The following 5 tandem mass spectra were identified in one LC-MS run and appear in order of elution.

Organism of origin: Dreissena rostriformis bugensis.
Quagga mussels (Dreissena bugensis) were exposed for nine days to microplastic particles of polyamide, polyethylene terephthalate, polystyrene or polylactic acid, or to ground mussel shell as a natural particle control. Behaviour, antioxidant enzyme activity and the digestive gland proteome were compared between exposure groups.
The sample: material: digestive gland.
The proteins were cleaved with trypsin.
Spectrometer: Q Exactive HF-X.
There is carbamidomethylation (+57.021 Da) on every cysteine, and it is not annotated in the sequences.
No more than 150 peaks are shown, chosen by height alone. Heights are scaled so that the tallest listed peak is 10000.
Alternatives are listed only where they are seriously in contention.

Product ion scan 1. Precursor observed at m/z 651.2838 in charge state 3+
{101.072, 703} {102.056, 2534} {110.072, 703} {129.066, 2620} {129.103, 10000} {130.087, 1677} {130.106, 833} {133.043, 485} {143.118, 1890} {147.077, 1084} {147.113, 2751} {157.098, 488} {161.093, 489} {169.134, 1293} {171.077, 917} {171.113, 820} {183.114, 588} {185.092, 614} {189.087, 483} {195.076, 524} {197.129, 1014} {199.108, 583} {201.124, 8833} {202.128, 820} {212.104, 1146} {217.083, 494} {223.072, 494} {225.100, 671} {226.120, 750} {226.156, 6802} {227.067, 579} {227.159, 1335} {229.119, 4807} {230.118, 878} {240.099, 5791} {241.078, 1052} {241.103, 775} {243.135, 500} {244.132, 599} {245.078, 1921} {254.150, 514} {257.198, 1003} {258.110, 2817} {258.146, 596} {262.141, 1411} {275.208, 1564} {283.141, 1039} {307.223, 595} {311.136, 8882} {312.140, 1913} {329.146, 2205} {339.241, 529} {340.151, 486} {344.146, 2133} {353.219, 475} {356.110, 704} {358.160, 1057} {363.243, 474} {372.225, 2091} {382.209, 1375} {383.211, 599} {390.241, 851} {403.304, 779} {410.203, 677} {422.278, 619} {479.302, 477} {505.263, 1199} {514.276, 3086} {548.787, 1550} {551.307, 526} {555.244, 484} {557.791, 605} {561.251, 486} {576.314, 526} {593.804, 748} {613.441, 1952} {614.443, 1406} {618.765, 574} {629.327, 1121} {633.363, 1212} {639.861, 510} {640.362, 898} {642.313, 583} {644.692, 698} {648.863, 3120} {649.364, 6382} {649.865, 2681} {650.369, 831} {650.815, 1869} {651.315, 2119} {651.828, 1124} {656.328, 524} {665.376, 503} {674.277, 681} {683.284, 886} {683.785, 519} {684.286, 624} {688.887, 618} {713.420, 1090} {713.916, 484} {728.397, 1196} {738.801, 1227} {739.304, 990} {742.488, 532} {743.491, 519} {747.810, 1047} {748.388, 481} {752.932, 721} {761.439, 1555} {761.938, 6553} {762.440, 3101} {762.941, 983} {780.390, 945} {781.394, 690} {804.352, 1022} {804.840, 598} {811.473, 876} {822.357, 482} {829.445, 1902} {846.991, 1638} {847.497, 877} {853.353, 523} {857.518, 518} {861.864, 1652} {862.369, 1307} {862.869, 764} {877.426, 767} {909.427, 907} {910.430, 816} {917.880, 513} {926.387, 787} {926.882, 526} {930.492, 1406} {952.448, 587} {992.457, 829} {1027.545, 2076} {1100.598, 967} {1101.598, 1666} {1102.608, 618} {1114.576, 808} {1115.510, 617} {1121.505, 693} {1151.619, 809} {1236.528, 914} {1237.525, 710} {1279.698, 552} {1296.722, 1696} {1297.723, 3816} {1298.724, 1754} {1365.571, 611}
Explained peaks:
m/z 147.113: y1
m/z 262.141: y2
m/z 1121.505: y9
m/z 561.251: y9 2+
m/z 1236.528: y10
m/z 618.765: y10 2+
m/z 1365.571: y11
m/z 683.284: y11 2+
m/z 747.810: y12 2+
m/z 804.352: y13 2+
m/z 861.864: y14 2+
m/z 926.387: y15 2+
m/z 229.119: b2
m/z 344.146: b3
m/z 129.103: y1-H2O
m/z 130.087: y1-NH3
m/z 244.132: y2-H2O
m/z 372.225: y3-H2O
m/z 674.277: y11-H2O 2+
m/z 738.801: y12-H2O 2+
m/z 853.353: y14-NH3 2+
m/z 201.124: a2
m/z 340.151: internal-EDL-H2O
m/z 358.160: internal-EDL
m/z 102.056: immonium E
m/z 130.106: y1-H2O isotope
m/z 202.128: a2 isotope
m/z 683.785: y11 2+ isotope
m/z 684.286: y11 2+ 2nd isotope
m/z 739.304: y12-H2O 2+ isotope
m/z 862.369: y14 2+ isotope
m/z 862.869: y14 2+ 2nd isotope
m/z 926.882: y15 2+ isotope
m/z 1237.525: y10 isotope
Proposed peptide: VEDLEEDDDEDKEKDK isolated at M+1 - 0.99

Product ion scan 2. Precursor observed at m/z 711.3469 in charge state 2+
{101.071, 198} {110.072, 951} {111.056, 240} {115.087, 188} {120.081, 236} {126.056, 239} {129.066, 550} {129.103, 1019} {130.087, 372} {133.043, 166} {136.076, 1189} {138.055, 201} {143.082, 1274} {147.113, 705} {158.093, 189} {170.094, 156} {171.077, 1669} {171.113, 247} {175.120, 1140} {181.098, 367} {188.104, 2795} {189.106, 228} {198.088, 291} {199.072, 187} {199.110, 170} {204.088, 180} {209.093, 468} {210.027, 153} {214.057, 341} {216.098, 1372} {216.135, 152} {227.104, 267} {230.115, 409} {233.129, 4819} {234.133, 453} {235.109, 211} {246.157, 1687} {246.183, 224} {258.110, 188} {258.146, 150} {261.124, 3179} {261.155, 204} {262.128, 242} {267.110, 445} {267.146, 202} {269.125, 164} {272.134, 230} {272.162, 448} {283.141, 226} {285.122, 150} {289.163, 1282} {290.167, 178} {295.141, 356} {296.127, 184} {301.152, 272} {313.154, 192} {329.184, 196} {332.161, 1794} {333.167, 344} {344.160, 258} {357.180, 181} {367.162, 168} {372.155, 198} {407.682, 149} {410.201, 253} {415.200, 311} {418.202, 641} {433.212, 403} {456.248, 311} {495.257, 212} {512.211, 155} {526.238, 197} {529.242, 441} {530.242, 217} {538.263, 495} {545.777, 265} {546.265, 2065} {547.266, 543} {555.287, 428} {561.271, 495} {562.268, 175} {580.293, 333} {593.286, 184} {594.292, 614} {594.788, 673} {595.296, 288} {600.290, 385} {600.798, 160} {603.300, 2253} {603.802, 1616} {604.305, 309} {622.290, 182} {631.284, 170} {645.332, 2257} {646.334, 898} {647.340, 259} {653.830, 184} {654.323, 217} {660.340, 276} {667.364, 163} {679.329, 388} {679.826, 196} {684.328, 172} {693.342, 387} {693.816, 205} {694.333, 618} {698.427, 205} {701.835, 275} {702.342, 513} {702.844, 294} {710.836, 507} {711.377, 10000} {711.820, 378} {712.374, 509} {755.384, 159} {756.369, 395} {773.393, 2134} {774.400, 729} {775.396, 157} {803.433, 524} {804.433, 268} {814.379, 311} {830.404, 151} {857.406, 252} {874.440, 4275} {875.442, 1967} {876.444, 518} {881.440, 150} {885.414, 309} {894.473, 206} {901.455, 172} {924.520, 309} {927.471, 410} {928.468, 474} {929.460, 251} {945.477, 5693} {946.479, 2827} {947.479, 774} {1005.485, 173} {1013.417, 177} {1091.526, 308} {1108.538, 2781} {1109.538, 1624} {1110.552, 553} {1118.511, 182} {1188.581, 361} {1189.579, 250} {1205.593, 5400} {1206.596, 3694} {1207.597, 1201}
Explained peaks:
m/z 175.120: y1
m/z 289.163: y2
m/z 418.202: y3
m/z 546.265: y4
m/z 645.332: y5
m/z 773.393: y6
m/z 874.440: y7
m/z 945.477: y8
m/z 1108.538: y9
m/z 1205.593: y10
m/z 603.300: y10 2+
m/z 653.830: y11 2+
m/z 216.098: b2
m/z 313.154: b3
m/z 158.093: y1-NH3
m/z 272.134: y2-NH3
m/z 755.384: y6-H2O
m/z 756.369: y6-NH3
m/z 927.471: y8-H2O
m/z 594.292: y10-H2O 2+
m/z 594.788: y10-NH3 2+
m/z 198.088: b2-H2O
m/z 199.072: b2-NH3
m/z 295.141: b3-H2O
m/z 296.127: b3-NH3
m/z 529.242: b5-H2O
m/z 188.104: a2
m/z 701.835: prec-H2O 2+
m/z 171.113: internal-TP-CO
m/z 181.098: internal-TP-H2O
m/z 199.110: internal-TP
m/z 230.115: internal-TQ
m/z 233.129: internal-PY-CO
m/z 235.109: internal-YA
m/z 258.110: internal-QE
m/z 261.124: internal-PY
m/z 283.141: internal-ATQ-H2O
m/z 301.152: internal-ATQ
m/z 329.184: internal-TQV
m/z 332.161: internal-PYA
m/z 357.180: internal-VQE
m/z 372.155: internal-QEN
m/z 433.212: internal-TPYA
m/z 561.271: internal-PYATQ
m/z 660.340: internal-PYATQV
m/z 101.071: immonium Q
m/z 136.076: immonium Y
m/z 189.106: a2 isotope
m/z 234.133: internal-PY-CO isotope
m/z 262.128: internal-PY isotope
m/z 290.167: y2 isotope
m/z 333.167: internal-PYA isotope
m/z 530.242: b5-H2O isotope
m/z 547.266: y4 isotope
m/z 595.296: y10-NH3 2+ isotope
m/z 603.802: y10 2+ isotope
m/z 604.305: y10 2+ 2nd isotope
m/z 646.334: y5 isotope
m/z 647.340: y5 2nd isotope
m/z 702.342: prec-H2O 2+ isotope
m/z 702.844: prec-H2O 2+ 2nd isotope
m/z 774.400: y6 isotope
m/z 875.442: y7 isotope
m/z 876.444: y7 2nd isotope
m/z 928.468: y8-H2O isotope
m/z 946.479: y8 isotope
m/z 947.479: y8 2nd isotope
m/z 1109.538: y9 isotope
m/z 1206.596: y10 isotope
m/z 1207.597: y10 2nd isotope
Proposed peptide: NTPYATQVQENR isolated at M+1 - 0.99

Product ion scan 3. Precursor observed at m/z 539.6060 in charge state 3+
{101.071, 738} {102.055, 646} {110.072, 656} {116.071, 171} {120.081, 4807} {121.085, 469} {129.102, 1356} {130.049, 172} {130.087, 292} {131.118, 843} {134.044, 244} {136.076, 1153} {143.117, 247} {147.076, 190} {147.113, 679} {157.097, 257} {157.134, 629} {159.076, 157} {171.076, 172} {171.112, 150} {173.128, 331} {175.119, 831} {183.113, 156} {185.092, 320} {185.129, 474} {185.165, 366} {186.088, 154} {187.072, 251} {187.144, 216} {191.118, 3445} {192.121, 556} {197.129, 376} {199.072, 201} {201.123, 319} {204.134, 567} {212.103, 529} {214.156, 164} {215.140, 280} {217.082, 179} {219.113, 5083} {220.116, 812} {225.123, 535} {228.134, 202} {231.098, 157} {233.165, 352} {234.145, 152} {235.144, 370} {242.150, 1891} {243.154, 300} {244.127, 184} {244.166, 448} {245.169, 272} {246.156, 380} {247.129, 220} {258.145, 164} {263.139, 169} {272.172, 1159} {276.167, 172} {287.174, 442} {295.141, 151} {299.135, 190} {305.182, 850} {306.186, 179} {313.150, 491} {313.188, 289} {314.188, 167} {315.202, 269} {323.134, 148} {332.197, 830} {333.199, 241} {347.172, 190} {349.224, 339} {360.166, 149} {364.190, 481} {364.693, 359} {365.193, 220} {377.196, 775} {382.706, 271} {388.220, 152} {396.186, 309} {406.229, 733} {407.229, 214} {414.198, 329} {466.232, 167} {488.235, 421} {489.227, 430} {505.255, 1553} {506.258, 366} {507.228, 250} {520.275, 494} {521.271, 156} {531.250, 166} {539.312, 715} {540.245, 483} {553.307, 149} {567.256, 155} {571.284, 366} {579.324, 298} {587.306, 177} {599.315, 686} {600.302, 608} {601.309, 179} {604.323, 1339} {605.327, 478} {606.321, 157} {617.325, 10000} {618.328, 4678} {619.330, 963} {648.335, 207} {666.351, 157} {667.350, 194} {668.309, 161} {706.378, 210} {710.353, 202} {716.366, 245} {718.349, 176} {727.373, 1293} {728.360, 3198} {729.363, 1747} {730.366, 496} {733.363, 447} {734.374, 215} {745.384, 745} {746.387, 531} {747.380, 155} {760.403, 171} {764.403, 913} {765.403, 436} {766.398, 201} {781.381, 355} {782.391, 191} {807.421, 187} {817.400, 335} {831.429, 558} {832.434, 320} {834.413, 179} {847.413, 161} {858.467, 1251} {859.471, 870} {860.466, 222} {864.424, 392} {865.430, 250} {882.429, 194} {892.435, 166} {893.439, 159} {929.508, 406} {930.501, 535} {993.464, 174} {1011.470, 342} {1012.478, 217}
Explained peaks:
m/z 175.119: y1
m/z 246.156: y2
m/z 377.196: y3
m/z 505.255: y4
m/z 604.323: y5
m/z 733.363: y6
m/z 834.413: y7
m/z 215.140: b2
m/z 579.324: b6
m/z 666.351: b7
m/z 781.381: b8
m/z 882.429: b9
m/z 1011.470: b10
m/z 360.166: y3-NH3
m/z 197.129: b2-H2O
m/z 864.424: b9-H2O
m/z 993.464: b10-H2O
m/z 187.144: a2
m/z 101.071: immonium Q
m/z 102.055: immonium E
m/z 110.072: immonium H
m/z 506.258: y4 isotope
m/z 605.327: y5 isotope
m/z 667.350: b7 isotope
m/z 782.391: b8 isotope
m/z 865.430: b9-H2O isotope
m/z 1012.478: b10 isotope
Proposed peptide: ITHGGLSDTEVQMAR isolated at M+2 - 0.90

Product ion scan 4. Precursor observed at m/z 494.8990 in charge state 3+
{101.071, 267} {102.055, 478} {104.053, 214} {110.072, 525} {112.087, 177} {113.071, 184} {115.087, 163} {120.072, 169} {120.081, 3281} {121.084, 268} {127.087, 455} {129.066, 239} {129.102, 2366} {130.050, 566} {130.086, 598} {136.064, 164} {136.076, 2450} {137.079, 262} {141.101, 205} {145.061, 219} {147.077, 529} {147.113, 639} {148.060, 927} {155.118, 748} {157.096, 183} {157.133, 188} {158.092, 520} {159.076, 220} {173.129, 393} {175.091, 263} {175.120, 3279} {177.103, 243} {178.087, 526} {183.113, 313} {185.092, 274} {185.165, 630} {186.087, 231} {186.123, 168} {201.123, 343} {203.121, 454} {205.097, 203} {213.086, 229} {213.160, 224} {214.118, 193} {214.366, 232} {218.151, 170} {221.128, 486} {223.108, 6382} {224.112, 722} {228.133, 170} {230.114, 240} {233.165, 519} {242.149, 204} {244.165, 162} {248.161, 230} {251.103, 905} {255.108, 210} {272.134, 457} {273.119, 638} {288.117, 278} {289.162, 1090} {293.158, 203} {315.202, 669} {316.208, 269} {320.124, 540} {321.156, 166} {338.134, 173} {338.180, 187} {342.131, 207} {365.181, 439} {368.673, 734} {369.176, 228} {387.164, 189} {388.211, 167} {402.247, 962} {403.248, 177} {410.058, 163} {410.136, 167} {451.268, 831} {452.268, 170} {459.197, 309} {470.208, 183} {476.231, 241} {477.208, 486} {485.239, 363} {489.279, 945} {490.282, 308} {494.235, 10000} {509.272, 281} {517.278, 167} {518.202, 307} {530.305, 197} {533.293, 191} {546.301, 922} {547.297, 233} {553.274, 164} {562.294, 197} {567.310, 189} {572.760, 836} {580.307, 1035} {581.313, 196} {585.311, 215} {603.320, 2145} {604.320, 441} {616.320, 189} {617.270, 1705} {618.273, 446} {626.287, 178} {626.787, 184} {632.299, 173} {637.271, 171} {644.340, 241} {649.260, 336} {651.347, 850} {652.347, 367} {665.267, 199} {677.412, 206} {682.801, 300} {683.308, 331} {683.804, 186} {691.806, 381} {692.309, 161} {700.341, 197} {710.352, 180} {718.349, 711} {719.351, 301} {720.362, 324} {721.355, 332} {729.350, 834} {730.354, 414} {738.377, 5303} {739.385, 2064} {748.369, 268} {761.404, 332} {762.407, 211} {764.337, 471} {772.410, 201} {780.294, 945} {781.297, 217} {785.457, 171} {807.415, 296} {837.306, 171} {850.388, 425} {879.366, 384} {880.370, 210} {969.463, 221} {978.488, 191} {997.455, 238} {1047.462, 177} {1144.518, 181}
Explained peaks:
m/z 175.120: y1
m/z 289.162: y2
m/z 402.247: y3
m/z 489.279: y4
m/z 546.301: y5
m/z 603.320: y6
m/z 718.349: y7
m/z 626.287: y11 2+
m/z 691.806: y12 2+
m/z 617.270: b5
m/z 764.337: b6
m/z 879.366: b7
m/z 158.092: y1-NH3
m/z 272.134: y2-NH3
m/z 585.311: y6-H2O
m/z 293.158: y6-H2O 2+
m/z 700.341: y7-H2O
m/z 682.801: y12-H2O 2+
m/z 203.121: a2
m/z 320.124: internal-FDG
m/z 387.164: internal-RDD
m/z 518.202: internal-MRDD
m/z 104.053: immonium M
m/z 112.087: immonium R-NH3
m/z 120.081: immonium F
m/z 121.084: immonium F isotope
m/z 403.248: y3 isotope
m/z 490.282: y4 isotope
m/z 604.320: y6 isotope
m/z 618.273: b5 isotope
m/z 626.787: y11 2+ isotope
m/z 683.308: y12-H2O 2+ isotope
m/z 683.804: y12-H2O 2+ 2nd isotope
m/z 692.309: y12 2+ isotope
m/z 719.351: y7 isotope
m/z 880.370: b7 isotope
Proposed peptide: VMRDDFDGGSLNR isolated at M+1 - 0.99

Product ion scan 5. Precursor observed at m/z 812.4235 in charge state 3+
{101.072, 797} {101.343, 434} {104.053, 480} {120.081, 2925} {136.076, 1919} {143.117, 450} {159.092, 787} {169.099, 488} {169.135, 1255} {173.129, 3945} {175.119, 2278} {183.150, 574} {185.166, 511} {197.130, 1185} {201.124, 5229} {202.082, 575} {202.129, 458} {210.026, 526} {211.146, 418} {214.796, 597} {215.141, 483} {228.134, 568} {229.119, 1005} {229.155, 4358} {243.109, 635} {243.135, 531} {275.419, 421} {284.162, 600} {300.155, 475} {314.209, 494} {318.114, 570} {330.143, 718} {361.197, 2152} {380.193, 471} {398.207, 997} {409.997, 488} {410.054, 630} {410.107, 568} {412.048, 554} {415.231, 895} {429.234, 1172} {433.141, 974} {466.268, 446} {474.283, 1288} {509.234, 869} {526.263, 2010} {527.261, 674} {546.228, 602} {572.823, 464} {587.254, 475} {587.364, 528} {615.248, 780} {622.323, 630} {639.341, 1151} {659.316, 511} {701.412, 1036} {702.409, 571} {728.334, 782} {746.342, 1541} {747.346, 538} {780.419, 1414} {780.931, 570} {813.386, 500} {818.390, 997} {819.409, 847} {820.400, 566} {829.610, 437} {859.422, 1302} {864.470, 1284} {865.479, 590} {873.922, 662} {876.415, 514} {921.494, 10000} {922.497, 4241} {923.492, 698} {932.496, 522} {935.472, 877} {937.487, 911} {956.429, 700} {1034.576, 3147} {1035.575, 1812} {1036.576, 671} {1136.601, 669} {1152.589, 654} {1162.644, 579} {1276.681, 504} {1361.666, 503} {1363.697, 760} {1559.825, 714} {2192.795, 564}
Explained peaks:
m/z 175.119: y1
m/z 361.197: y2
m/z 474.283: y3
m/z 587.364: y4
m/z 701.412: y5
m/z 864.470: y6
m/z 921.494: y7
m/z 1034.576: y8
m/z 1162.644: y9
m/z 1276.681: y10
m/z 1363.697: y11
m/z 201.124: b2
m/z 314.209: b3
m/z 429.234: b4
m/z 746.342: b7
m/z 859.422: b8
m/z 728.334: b7-H2O
m/z 173.129: a2
m/z 202.082: internal-SN
m/z 215.141: internal-EI-CO
m/z 228.134: internal-NL
m/z 229.119: internal-ID
m/z 243.109: internal-NQ
m/z 243.135: internal-EI
m/z 300.155: internal-GEI
m/z 318.114: internal-MGE
m/z 330.143: internal-SNQ
m/z 433.141: internal-DMGE
m/z 101.072: immonium Q
m/z 104.053: immonium M
m/z 136.076: immonium Y
m/z 159.092: immonium W
m/z 202.129: b2 isotope
m/z 702.409: y5 isotope
m/z 747.346: b7 isotope
m/z 865.479: y6 isotope
m/z 922.497: y7 isotope
m/z 923.492: y7 2nd isotope
m/z 1035.575: y8 isotope
m/z 1036.576: y8 2nd isotope
Proposed peptide: SLIDMGEIP[Oxidation]VSNQIGYNLLWR isolated at M+1 - 0.95 / SLIDM[Oxidation]GEIPVSNQIGYNLLWR isolated at M+1 - 0.05
Too few site-determining ions to place the modification firmly.